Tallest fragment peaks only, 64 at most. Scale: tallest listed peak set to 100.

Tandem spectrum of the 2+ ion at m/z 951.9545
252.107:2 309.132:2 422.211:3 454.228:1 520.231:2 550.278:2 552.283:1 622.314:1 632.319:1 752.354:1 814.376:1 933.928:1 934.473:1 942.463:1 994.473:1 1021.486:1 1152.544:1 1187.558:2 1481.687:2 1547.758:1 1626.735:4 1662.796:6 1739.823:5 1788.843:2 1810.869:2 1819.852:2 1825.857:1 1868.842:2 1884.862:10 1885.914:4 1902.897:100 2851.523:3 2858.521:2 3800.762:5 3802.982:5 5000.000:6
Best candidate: NHGIGAAMLEC[+57.0215]VEQFAR
Confidence in the match: high, 90%
PTMs: carbamidomethylation on C11
Calculated mass: 1901.8876 Da
Error: +3.6 ppm
Protein match: N-acetyltransferase domain-containing protein (EDS130_LOCUS26524, A0A813PM66)
Position in protein: 243-259
Measured neutral mass: 1901.894 Da
Residues whose order the peaks leave open: G5-A6, A7-M8, L9-E10, C11-R17
Peak assignments: b2 = 252.11, b3 = 309.13, b4 = 422.21, b6 = 550.28, y5-H2O = 632.32, b8 = 752.35, b10 = 994.47, y13 = 1481.69, y16 = 1788.84, p = 1902.90

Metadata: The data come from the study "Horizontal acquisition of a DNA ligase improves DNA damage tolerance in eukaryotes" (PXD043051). Sample from Adineta vaga. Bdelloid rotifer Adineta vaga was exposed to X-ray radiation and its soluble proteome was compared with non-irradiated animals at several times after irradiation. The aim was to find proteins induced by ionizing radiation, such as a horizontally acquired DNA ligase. Recorded for this sample: material: whole animal soluble protein extract. Digestion of the proteins employed trypsin. Acquisition was done on timsTOF Pro.